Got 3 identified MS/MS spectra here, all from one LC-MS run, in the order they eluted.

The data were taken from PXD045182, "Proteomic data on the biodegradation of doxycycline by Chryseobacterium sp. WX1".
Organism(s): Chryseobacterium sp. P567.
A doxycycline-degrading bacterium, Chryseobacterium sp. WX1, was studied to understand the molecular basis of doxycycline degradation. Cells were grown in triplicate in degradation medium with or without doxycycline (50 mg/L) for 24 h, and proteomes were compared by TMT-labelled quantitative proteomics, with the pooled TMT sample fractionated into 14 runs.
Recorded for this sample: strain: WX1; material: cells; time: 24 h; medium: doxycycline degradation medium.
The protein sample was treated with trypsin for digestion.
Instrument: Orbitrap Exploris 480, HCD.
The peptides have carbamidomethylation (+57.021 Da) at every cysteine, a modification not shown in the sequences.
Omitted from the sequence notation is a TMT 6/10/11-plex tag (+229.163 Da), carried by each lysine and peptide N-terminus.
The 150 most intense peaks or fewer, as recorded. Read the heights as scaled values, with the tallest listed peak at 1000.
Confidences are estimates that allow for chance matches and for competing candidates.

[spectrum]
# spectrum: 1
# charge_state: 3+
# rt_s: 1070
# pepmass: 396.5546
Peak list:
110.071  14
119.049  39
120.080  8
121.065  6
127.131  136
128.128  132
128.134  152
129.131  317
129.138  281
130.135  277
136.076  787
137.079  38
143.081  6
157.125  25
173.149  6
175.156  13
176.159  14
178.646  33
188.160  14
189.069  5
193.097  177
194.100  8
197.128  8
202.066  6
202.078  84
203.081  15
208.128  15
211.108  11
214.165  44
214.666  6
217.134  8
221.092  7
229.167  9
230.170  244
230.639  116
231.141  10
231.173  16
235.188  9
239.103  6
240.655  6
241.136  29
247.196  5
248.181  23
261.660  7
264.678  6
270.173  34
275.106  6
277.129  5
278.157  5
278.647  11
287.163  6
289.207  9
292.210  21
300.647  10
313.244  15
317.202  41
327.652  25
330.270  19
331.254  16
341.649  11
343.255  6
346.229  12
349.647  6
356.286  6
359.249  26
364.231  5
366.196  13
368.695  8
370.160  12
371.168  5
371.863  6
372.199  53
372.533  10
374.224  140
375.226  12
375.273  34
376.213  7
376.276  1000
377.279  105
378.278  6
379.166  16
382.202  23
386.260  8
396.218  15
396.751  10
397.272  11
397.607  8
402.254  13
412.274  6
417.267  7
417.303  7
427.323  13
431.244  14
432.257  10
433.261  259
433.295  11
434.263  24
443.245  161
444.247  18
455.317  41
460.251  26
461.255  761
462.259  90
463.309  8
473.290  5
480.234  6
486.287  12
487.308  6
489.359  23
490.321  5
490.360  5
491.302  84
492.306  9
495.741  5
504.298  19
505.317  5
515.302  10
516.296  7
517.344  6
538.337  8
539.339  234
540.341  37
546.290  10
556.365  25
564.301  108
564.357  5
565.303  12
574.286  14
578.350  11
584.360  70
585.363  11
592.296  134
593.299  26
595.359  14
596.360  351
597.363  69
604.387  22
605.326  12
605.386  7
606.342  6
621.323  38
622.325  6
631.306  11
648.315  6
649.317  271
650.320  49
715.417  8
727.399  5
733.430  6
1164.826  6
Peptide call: SGSMGYK
Probability correct: 0.90
Neutral mass: 1186.642 Da
Fragment assignments:
- 127.131: reporter
- 128.128: reporter
- 128.134: reporter
- 129.131: reporter
- 129.138: reporter
- 130.135: reporter
- 136.076: Y immonium
- 137.079: Y immonium+i
- 189.069: int(MG)
- 193.097: int(GY-CO)
- 194.100: int(GY-CO)+i
- 221.092: int(GY)
- 230.170: tag ion
- 231.173: tag ion+i
- 261.660: y2-NH3²⁺
- 270.173: y2²⁺
- 289.207: a1
- 317.202: b1
- 346.229: a2
- 359.249: y1-NH3
- 374.224: b2
- 375.226: b2+i
- 376.276: y1
- 377.279: y1+i
- 378.278: y1+2i
- 433.261: a3
- 434.263: a3+i
- 443.245: b3-H2O
- 444.247: b3-H2O+i
- 461.255: b3
- 462.259: b3+i
- 539.339: y2
- 540.341: y2+i
- 564.301: a4
- 565.303: a4+i
- 574.286: b4-H2O
- 578.350: y3-H2O
- 592.296: b4
- 593.299: b4+i
- 596.360: y3
- 597.363: y3+i
- 621.323: a5
- 622.325: a5+i
- 631.306: b5-H2O
- 649.317: b5
- 650.320: b5+i
- 727.399: y4

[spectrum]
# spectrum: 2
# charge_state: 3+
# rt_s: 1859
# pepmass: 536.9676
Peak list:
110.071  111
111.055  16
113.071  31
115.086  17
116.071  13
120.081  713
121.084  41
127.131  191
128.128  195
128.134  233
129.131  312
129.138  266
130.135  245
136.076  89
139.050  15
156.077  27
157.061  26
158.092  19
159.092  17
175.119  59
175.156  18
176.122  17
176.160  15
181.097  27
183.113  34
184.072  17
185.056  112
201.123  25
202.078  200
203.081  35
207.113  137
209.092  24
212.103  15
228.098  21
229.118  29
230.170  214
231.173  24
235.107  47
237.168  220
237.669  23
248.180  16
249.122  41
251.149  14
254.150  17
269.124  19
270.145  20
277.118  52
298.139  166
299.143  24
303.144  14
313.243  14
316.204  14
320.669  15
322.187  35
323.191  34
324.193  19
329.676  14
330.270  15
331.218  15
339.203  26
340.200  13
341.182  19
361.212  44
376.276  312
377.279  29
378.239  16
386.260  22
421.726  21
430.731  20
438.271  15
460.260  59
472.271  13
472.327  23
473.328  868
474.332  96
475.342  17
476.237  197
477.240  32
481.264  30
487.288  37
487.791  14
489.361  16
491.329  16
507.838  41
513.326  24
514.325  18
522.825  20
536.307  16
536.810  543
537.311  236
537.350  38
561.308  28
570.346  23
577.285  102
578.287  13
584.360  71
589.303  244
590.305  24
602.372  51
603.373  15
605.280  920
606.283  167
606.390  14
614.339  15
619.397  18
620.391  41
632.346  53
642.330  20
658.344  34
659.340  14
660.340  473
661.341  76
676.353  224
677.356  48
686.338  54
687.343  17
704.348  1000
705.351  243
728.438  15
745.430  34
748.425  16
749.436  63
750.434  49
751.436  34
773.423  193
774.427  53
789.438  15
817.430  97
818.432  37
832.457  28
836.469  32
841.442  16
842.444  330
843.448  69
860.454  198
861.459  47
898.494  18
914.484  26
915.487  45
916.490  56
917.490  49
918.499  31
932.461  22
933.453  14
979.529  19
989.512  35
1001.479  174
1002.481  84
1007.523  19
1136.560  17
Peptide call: TEEALSFEPK
Probability correct: 0.99
Neutral mass: 1607.881 Da
Fragment assignments:
- 120.081: F immonium
- 121.084: F immonium+i
- 127.131: reporter
- 128.128: reporter
- 128.134: reporter
- 129.131: reporter
- 129.138: reporter
- 130.135: reporter
- 183.113: int(LS-H2O)
- 201.123: int(LS)
- 207.113: int(SF-CO)
- 230.170: tag ion
- 231.173: tag ion+i
- 235.107: int(SF)
- 237.168: y2²⁺
- 237.669: y2²⁺+i
- 249.122: int(FE-CO)
- 277.118: int(FE)
- 331.218: b1
- 376.276: y1
- 377.279: y1+i
- 460.260: b2
- 473.328: y2
- 474.332: y2+i
- 561.308: a3
- 584.360: y3-H2O
- 589.303: b3
- 590.305: b3+i
- 602.372: y3
- 603.373: y3+i
- 632.346: a4
- 642.330: b4-H2O
- 660.340: b4
- 661.341: b4+i
- 745.430: a5
- 749.436: y4
- 750.434: y4+i
- 751.436: y4+2i
- 773.423: b5
- 774.427: b5+i
- 832.457: a6
- 836.469: y5
- 842.444: b6-H2O
- 843.448: b6-H2O+i
- 860.454: b6
- 861.459: b6+i
- 979.529: a7
- 989.512: b7-H2O
- 1007.523: b7
- 1136.560: b8

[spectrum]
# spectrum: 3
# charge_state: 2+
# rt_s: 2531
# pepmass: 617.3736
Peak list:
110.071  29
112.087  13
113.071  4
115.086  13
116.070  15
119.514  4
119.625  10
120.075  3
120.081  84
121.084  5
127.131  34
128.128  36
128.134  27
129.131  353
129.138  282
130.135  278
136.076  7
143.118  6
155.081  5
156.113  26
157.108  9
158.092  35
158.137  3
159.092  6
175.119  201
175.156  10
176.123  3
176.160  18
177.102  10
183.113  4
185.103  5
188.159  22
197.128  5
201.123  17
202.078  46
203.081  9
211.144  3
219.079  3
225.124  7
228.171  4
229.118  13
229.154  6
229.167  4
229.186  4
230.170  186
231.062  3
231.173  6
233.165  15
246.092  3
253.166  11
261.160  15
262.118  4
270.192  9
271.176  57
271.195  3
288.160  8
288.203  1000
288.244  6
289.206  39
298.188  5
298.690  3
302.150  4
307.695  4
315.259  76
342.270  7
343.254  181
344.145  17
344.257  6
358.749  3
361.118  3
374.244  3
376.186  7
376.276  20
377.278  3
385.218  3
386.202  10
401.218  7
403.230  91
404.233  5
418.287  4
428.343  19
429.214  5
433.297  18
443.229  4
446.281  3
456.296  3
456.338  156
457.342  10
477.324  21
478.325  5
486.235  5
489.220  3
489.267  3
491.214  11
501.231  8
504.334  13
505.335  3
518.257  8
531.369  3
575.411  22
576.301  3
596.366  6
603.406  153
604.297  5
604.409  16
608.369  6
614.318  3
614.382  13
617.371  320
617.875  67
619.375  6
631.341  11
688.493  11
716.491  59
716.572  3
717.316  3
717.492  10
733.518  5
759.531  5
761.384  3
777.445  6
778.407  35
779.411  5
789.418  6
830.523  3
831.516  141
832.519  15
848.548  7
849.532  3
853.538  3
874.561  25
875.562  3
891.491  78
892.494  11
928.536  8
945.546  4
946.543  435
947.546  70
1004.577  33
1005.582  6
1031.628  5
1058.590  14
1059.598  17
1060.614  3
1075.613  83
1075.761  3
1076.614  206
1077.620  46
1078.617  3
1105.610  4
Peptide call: LLFLDDIR
Probability correct: 0.95
Neutral mass: 1232.733 Da
Fragment assignments:
- 112.087: R-NH3 immonium
- 120.081: F immonium
- 121.084: F immonium+i
- 127.131: reporter
- 128.128: reporter
- 128.134: reporter
- 129.131: reporter
- 129.138: reporter
- 130.135: reporter
- 157.108: y1-H2O
- 158.092: y1-NH3
- 175.119: y1
- 176.123: y1+i
- 201.123: int(LD-CO)
- 229.118: int(LD)
- 230.170: tag ion
- 231.062: int(DD)
- 231.173: tag ion+i
- 233.165: int(LF-CO)
- 261.160: int(LF)
- 270.192: y2-H2O
- 271.176: y2-NH3
- 271.195: y2-H2O+i
- 288.203: y2
- 289.206: y2+i
- 315.259: a1
- 343.254: b1
- 344.145: int(LDD)
- 344.257: b1+i
- 374.244: int(LFL)
- 376.186: int(FLD)
- 385.218: y3-H2O
- 386.202: y3-NH3
- 403.230: y3
- 404.233: y3+i
- 428.343: a2
- 456.338: b2
- 457.342: b2+i
- 489.267: int(LFLD)
- 491.214: int(FLDD)
- 501.231: y4-NH3
- 518.257: y4
- 575.411: a3
- 603.406: b3
- 604.409: b3+i
- 608.369: precursor-H2O²⁺
- 614.318: y5-NH3
- 617.371: precursor²⁺
- 617.875: precursor²⁺+i
- 631.341: y5
- 688.493: a4
- 716.491: b4
- 717.492: b4+i
- 761.384: y6-NH3
- 778.407: y6
- 779.411: y6+i
- 831.516: b5
- 832.519: b5+i
- 891.491: y7
- 892.494: y7+i
- 928.536: b6-H2O
- 946.543: b6
- 947.546: b6+i